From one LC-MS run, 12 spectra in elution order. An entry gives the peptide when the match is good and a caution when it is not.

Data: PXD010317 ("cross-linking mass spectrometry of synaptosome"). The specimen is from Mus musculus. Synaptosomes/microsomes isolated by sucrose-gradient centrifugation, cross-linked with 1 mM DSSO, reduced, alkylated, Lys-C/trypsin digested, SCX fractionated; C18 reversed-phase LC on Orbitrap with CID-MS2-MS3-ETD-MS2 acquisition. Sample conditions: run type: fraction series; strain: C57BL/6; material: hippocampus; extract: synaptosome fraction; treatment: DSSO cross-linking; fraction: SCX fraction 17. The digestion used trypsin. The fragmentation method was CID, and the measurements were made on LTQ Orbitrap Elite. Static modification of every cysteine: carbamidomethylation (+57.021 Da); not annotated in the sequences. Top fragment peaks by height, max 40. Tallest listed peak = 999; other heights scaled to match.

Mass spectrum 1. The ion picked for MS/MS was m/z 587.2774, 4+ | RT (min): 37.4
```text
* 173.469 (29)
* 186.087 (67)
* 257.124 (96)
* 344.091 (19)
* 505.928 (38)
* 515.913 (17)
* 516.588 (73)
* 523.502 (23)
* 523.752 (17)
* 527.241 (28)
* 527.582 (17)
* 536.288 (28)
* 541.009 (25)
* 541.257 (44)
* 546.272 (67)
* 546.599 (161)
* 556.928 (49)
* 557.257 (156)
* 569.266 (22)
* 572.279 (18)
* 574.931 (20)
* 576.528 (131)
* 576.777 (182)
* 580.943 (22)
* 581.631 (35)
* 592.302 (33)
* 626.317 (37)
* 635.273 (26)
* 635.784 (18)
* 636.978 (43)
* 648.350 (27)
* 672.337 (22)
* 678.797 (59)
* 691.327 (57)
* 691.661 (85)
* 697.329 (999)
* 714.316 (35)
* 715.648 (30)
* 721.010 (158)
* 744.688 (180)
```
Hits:
#1 (carb)-AAAPRPPGSAASGRPHDDTDSNR	35%
Annotation:
```text
* 173.469 (29) none
* 186.087 (67) b2
* 257.124 (96) b3
* 344.091 (19) none
* 505.928 (38) none
* 515.913 (17) none
* 516.588 (73) none
* 523.502 (23) none
* 523.752 (17) none
* 527.241 (28) none
* 527.582 (17) none
* 536.288 (28) none
* 541.009 (25) y21 4+
* 541.257 (44) y21 4+ isotope
* 546.272 (67) none
* 546.599 (161) none
* 556.928 (49) none
* 557.257 (156) none
* 569.266 (22) none
* 572.279 (18) none
* 574.931 (20) none
* 576.528 (131) none
* 576.777 (182) none
* 580.943 (22) none
* 581.631 (35) none
* 592.302 (33) none
* 626.317 (37) none
* 635.273 (26) none
* 635.784 (18) none
* 636.978 (43) none
* 648.350 (27) none
* 672.337 (22) none
* 678.797 (59) y12 2+
* 691.327 (57) none
* 691.661 (85) none
* 697.329 (999) y20 3+
* 714.316 (35) y13 2+
* 715.648 (30) none
* 721.010 (158) y21 3+
* 744.688 (180) y22 3+
```

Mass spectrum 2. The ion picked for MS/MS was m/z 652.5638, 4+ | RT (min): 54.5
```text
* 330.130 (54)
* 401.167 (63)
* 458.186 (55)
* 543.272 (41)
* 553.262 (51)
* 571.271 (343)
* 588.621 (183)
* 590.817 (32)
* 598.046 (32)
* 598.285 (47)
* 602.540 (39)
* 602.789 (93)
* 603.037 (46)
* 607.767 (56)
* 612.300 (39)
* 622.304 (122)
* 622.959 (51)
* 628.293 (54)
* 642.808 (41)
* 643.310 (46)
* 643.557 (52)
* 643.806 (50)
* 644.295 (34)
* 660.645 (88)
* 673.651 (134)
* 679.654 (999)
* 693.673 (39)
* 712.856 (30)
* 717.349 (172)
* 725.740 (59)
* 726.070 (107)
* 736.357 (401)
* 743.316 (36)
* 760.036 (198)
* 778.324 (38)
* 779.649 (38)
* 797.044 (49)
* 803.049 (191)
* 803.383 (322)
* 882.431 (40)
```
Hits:
#1 AEEAGIGDTPNQEDQAAGHVTQGRR	90%
Error: +7.3 ppm; From protein: Microtubule-associated protein tau (Mapt, P10637); Location: 92-116; Order not fixed by the main ion series: A1-E2, P10-Q12, E13-D14, Q15-R25
Annotation:
```text
* 330.130 (54) b3
* 401.167 (63) b4
* 458.186 (55) b5
* 543.272 (41) none
* 553.262 (51) b6-H2O
* 571.271 (343) b6
* 588.621 (183) y16 3+
* 590.817 (32) y11 2+
* 598.046 (32) none
* 598.285 (47) none
* 602.540 (39) y23 4+
* 602.789 (93) y23 4+ isotope
* 603.037 (46) y23 4+ 2nd isotope
* 607.767 (56) none
* 612.300 (39) none
* 622.304 (122) y17 3+
* 622.959 (51) none
* 628.293 (54) b7
* 642.808 (41) none
* 643.310 (46) none
* 643.557 (52) none
* 643.806 (50) none
* 644.295 (34) none
* 660.645 (88) y18 3+
* 673.651 (134) none
* 679.654 (999) y19 3+
* 693.673 (39) none
* 712.856 (30) y13 2+
* 717.349 (172) y20 3+
* 725.740 (59) none
* 726.070 (107) none
* 736.357 (401) y21 3+
* 743.316 (36) b8
* 760.036 (198) y22 3+
* 778.324 (38) none
* 779.649 (38) none
* 797.044 (49) none
* 803.049 (191) y23 3+
* 803.383 (322) y23 3+ isotope
* 882.431 (40) y16 2+
```

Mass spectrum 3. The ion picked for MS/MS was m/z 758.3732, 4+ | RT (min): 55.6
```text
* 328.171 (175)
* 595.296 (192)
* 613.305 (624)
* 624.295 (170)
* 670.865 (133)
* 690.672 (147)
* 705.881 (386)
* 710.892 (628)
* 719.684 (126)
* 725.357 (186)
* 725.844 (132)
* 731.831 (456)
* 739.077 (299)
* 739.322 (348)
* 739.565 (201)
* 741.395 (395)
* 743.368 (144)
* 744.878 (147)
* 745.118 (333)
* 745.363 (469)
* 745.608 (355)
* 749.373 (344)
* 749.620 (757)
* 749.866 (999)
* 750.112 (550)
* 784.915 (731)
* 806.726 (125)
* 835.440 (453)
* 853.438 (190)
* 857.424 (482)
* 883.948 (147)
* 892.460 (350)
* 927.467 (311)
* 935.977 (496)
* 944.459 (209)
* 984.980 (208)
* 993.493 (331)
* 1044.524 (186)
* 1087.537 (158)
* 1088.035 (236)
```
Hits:
#1 (carb)-QRPTSPFSTDSNTSAAQNQSQRPRPTK	40%
Annotation:
```text
* 328.171 (175) b2
* 595.296 (192) b5-H2O
* 613.305 (624) b5
* 624.295 (170) none
* 670.865 (133) none
* 690.672 (147) none
* 705.881 (386) y12 2+
* 710.892 (628) none
* 719.684 (126) none
* 725.357 (186) y20 3+
* 725.844 (132) none
* 731.831 (456) b13 2+
* 739.077 (299) none
* 739.322 (348) none
* 739.565 (201) none
* 741.395 (395) y13 2+
* 743.368 (144) none
* 744.878 (147) none
* 745.118 (333) none
* 745.363 (469) none
* 745.608 (355) none
* 749.373 (344) none
* 749.620 (757) none
* 749.866 (999) none
* 750.112 (550) none
* 784.915 (731) y14 2+
* 806.726 (125) y22 3+
* 835.440 (453) y15 2+
* 853.438 (190) none
* 857.424 (482) b7
* 883.948 (147) y16-NH3 2+
* 892.460 (350) y16 2+
* 927.467 (311) y17-NH3 2+
* 935.977 (496) y17 2+
* 944.459 (209) b8
* 984.980 (208) y18-NH3 2+
* 993.493 (331) y18 2+
* 1044.524 (186) none
* 1087.537 (158) y20 2+
* 1088.035 (236) y20 2+ isotope
```

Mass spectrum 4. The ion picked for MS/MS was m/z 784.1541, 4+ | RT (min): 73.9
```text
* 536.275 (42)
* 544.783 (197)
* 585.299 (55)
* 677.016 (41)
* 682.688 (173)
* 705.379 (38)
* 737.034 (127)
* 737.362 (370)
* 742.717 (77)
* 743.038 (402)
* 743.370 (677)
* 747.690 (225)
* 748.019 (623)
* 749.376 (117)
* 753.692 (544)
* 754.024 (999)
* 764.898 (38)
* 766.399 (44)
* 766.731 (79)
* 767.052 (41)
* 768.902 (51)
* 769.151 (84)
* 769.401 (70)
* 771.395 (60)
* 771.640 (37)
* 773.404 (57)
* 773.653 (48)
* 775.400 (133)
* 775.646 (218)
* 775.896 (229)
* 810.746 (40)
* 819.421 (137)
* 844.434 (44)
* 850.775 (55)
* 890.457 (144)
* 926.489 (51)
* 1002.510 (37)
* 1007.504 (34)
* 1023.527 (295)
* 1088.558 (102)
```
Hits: unidentified

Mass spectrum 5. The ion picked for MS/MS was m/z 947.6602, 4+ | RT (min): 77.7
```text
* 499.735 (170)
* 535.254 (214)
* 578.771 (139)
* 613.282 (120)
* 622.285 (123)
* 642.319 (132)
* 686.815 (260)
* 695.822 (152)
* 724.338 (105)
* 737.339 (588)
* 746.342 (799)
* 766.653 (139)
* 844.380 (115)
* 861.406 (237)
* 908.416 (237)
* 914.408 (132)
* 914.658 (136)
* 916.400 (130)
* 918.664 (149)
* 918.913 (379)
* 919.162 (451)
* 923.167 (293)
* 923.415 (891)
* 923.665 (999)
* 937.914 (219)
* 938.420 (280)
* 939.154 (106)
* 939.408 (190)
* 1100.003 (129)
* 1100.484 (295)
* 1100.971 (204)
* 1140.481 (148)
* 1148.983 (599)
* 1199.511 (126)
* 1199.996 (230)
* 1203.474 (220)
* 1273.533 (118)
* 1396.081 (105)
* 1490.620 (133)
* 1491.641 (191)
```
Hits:
#1 SRGEGSSSLHASSFTPGTS(ph)PTSVSSLDEDSDSSPSHK	80%
#2 SRGEGSSSLHASSFTPGT(ph)SPTSVSSLDEDSDSSPSHK	5%
From protein: Protein piccolo (Pclo, Q9QYX7); Location: 1647-1683
Annotation (top candidate):
```text
* 499.735 (170) b10 2+
* 535.254 (214) b11 2+
* 578.771 (139) b12 2+
* 613.282 (120) b13-H2O 2+
* 622.285 (123) b13 2+
* 642.319 (132) y6
* 686.815 (260) b14-H2O 2+
* 695.822 (152) b14 2+
* 724.338 (105) none
* 737.339 (588) b15-H2O 2+
* 746.342 (799) b15 2+
* 766.653 (139) none
* 844.380 (115) y8
* 861.406 (237) b9
* 908.416 (237) b19-H3PO4 2+
* 914.408 (132) none
* 914.658 (136) none
* 916.400 (130) none
* 918.664 (149) none
* 918.913 (379) none
* 919.162 (451) none
* 923.167 (293) parent-H3PO4 4+
* 923.415 (891) parent-H3PO4 4+ isotope
* 923.665 (999) parent-H3PO4 4+ 2nd isotope
* 937.914 (219) y18 2+
* 938.420 (280) y18 2+ isotope
* 939.154 (106) none
* 939.408 (190) none
* 1100.003 (129) none
* 1100.484 (295) none
* 1100.971 (204) none
* 1140.481 (148) none
* 1148.983 (599) y22 2+
* 1199.511 (126) y23 2+
* 1199.996 (230) none
* 1203.474 (220) y11
* 1273.533 (118) none
* 1396.081 (105) none
* 1490.620 (133) y14
* 1491.641 (191) none
```

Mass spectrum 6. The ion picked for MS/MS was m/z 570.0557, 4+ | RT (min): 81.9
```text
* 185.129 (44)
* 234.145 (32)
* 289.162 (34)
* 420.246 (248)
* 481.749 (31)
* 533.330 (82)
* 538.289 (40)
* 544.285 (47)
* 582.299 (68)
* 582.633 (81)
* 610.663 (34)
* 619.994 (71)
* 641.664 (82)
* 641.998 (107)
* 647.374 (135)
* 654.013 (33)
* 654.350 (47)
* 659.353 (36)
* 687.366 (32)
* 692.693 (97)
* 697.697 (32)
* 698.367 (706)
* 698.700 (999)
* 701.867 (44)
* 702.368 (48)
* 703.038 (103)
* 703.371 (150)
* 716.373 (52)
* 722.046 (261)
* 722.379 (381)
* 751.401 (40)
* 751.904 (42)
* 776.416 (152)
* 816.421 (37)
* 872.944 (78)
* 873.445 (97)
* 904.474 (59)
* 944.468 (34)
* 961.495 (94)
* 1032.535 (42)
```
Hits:
#1 QIGGLLDTKGYGIGMPLGSPFR	30%
Annotation:
```text
* 185.129 (44) none
* 234.145 (32) none
* 289.162 (34) none
* 420.246 (248) none
* 481.749 (31) none
* 533.330 (82) none
* 538.289 (40) none
* 544.285 (47) none
* 582.299 (68) none
* 582.633 (81) none
* 610.663 (34) none
* 619.994 (71) none
* 641.664 (82) none
* 641.998 (107) none
* 647.374 (135) none
* 654.013 (33) none
* 654.350 (47) none
* 659.353 (36) y6-NH3
* 687.366 (32) b14 2+
* 692.693 (97) none
* 697.697 (32) none
* 698.367 (706) none
* 698.700 (999) none
* 701.867 (44) none
* 702.368 (48) none
* 703.038 (103) none
* 703.371 (150) none
* 716.373 (52) none
* 722.046 (261) none
* 722.379 (381) none
* 751.401 (40) none
* 751.904 (42) none
* 776.416 (152) none
* 816.421 (37) none
* 872.944 (78) none
* 873.445 (97) none
* 904.474 (59) y8
* 944.468 (34) y9-NH3
* 961.495 (94) y9
* 1032.535 (42) none
```

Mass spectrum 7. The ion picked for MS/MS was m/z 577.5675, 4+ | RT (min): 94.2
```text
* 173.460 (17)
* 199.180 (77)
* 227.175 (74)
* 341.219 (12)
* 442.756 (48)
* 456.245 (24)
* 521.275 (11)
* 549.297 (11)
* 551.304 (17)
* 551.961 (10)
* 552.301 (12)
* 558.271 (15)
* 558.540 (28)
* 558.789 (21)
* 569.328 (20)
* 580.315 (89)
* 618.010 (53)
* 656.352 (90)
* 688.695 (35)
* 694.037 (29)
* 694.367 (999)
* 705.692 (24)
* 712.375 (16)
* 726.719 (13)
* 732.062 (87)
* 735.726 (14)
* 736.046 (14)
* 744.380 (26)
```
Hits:
#1 LLNDISTALRNPN(deam)IQRQPSR	65%
#2 LLNDISTALRN(deam)PNIQRQPSR	20%
From protein: Ras/Rap GTPase-activating protein SynGAP (Syngap1, F6SEU4); Location: 717-736
Annotation (top candidate):
```text
* 173.460 (17) none
* 199.180 (77) a2
* 227.175 (74) b2
* 341.219 (12) b3
* 442.756 (48) y7 2+
* 456.245 (24) b4
* 521.275 (11) none
* 549.297 (11) y19 4+
* 551.304 (17) y14 3+
* 551.961 (10) none
* 552.301 (12) b5-NH3
* 558.271 (15) none
* 558.540 (28) none
* 558.789 (21) none
* 569.328 (20) b5
* 580.315 (89) y15 3+
* 618.010 (53) y16 3+
* 656.352 (90) none
* 688.695 (35) none
* 694.037 (29) none
* 694.367 (999) y18 3+
* 705.692 (24) none
* 712.375 (16) b13 2+
* 726.719 (13) none
* 732.062 (87) y19 3+
* 735.726 (14) none
* 736.046 (14) none
* 744.380 (26) none
```

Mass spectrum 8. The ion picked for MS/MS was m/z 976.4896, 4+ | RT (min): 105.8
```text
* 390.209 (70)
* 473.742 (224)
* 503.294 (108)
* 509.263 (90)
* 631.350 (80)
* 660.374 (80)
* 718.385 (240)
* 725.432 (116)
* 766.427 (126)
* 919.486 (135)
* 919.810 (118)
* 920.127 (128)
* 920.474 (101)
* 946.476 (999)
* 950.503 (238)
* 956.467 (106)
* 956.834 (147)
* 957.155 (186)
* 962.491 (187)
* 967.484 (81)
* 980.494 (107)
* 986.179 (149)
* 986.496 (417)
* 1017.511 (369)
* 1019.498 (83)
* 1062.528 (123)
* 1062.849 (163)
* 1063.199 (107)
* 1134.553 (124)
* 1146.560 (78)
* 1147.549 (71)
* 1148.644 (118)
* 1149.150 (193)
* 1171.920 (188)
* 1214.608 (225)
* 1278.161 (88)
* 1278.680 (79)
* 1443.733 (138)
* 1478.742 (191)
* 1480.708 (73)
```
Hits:
#1 RVEIQVPKPAEAPNCPLPSQTLEN(deam)SEAPMSQLQSR	55%
#2 RVEIQVPKPAEAPN(deam)CPLPSQTLENSEAPMSQLQSR	15%
#3 RVEIQVPKPAEAPNCPLPSQ(deam)TLENSEAPMSQLQSR	10%
#4 RVEIQVPKPAEAPNCPLPSQTLENSEAPMSQLQSR as its M+1 isotope	10%
From protein: Septin-9 (Septin9, Q80UG5); Location: 188-222
Annotation (top candidate):
```text
* 390.209 (70) y3
* 473.742 (224) y8 2+
* 503.294 (108) y4
* 509.263 (90) y9 2+
* 631.350 (80) y5
* 660.374 (80) none
* 718.385 (240) y6
* 725.432 (116) b6
* 766.427 (126) none
* 919.486 (135) none
* 919.810 (118) b25 3+
* 920.127 (128) none
* 920.474 (101) none
* 946.476 (999) y8
* 950.503 (238) b17 2+
* 956.467 (106) none
* 956.834 (147) none
* 957.155 (186) none
* 962.491 (187) none
* 967.484 (81) none
* 980.494 (107) none
* 986.179 (149) none
* 986.496 (417) b27 3+
* 1017.511 (369) y9
* 1019.498 (83) none
* 1062.528 (123) b29 3+
* 1062.849 (163) none
* 1063.199 (107) none
* 1134.553 (124) none
* 1146.560 (78) y10
* 1147.549 (71) none
* 1148.644 (118) none
* 1149.150 (193) none
* 1171.920 (188) b32 3+
* 1214.608 (225) b33 3+
* 1278.161 (88) b23 2+
* 1278.680 (79) none
* 1443.733 (138) b26 2+
* 1478.742 (191) none
* 1480.708 (73) none
```

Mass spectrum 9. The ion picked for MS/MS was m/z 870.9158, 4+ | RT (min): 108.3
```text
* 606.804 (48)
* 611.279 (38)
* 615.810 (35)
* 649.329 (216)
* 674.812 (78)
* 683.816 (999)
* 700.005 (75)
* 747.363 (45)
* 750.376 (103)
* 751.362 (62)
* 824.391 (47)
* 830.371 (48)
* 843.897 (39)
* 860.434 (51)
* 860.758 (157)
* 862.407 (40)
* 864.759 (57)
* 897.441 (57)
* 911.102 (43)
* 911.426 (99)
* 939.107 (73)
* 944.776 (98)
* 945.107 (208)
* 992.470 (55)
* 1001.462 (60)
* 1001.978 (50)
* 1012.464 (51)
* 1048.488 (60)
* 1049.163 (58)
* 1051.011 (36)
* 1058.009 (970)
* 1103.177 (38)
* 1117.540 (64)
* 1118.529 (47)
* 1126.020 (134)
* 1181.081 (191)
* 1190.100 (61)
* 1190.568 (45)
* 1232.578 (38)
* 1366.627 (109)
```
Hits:
#1 RVETALEACSLPSSRNDS(fo)IPQEDFTPDVYR	15%
#2 RVETALEACSLPS(fo)SRNDSIPQEDFTPDVYR	10%
#3 RVETALEACSLPSS(fo)RNDSIPQEDFTPDVYR	10%
Annotation (top candidate):
```text
* 606.804 (48) b11-H2O 2+
* 611.279 (38) none
* 615.810 (35) b11 2+
* 649.329 (216) y5
* 674.812 (78) y11-H2O 2+
* 683.816 (999) y11 2+
* 700.005 (75) none
* 747.363 (45) none
* 750.376 (103) y6
* 751.362 (62) b14 2+
* 824.391 (47) none
* 830.371 (48) none
* 843.897 (39) none
* 860.434 (51) none
* 860.758 (157) none
* 862.407 (40) none
* 864.759 (57) none
* 897.441 (57) y7
* 911.102 (43) b24 3+
* 911.426 (99) none
* 939.107 (73) none
* 944.776 (98) b25 3+
* 945.107 (208) b25 3+ isotope
* 992.470 (55) b18-H2O 2+
* 1001.462 (60) b18 2+
* 1001.978 (50) none
* 1012.464 (51) y8
* 1048.488 (60) b28 3+
* 1049.163 (58) none
* 1051.011 (36) none
* 1058.009 (970) b19 2+
* 1103.177 (38) none
* 1117.540 (64) b10
* 1118.529 (47) none
* 1126.020 (134) y19 2+
* 1181.081 (191) none
* 1190.100 (61) none
* 1190.568 (45) none
* 1232.578 (38) none
* 1366.627 (109) y11
```

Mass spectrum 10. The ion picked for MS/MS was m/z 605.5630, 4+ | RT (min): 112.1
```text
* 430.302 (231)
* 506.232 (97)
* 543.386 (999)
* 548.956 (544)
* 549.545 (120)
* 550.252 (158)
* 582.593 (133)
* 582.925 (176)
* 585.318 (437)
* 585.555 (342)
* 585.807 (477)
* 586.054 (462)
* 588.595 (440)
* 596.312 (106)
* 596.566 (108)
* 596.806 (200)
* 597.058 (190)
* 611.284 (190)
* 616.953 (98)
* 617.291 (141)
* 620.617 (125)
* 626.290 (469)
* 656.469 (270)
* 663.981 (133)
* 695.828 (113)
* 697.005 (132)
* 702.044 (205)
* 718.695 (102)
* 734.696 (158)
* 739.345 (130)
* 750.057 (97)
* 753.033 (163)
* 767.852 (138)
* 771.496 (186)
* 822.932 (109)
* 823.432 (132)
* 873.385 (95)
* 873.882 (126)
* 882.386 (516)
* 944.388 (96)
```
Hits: none found

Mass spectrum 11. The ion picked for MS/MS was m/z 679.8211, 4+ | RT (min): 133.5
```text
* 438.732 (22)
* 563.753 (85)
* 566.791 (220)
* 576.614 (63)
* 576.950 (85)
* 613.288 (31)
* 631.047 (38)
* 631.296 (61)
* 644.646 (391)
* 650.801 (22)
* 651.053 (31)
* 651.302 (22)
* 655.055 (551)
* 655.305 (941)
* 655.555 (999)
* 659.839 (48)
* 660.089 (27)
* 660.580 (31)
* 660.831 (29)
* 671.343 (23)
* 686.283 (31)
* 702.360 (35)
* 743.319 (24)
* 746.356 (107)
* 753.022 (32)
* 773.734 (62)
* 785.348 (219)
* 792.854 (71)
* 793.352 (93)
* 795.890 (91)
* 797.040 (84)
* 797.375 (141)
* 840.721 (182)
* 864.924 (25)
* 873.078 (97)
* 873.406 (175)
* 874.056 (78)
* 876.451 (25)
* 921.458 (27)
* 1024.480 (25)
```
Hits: not identified

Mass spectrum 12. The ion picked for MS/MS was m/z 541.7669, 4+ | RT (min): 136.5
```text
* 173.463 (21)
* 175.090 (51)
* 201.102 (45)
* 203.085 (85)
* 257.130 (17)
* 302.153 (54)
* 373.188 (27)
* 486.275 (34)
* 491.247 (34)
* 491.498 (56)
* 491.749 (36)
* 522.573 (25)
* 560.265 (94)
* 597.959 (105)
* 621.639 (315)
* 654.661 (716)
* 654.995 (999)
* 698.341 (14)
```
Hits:
#1 AMVALIDVFHQYS(fo)GREGDK	30%
Annotation:
```text
* 173.463 (21) none
* 175.090 (51) a2
* 201.102 (45) none
* 203.085 (85) b2
* 257.130 (17) none
* 302.153 (54) b3
* 373.188 (27) b4
* 486.275 (34) b5
* 491.247 (34) y17 4+
* 491.498 (56) y17 4+ isotope
* 491.749 (36) y17 4+ 2nd isotope
* 522.573 (25) y13 3+
* 560.265 (94) y14 3+
* 597.959 (105) y15 3+
* 621.639 (315) y16 3+
* 654.661 (716) y17 3+
* 654.995 (999) y17 3+ isotope
* 698.341 (14) y18 3+
```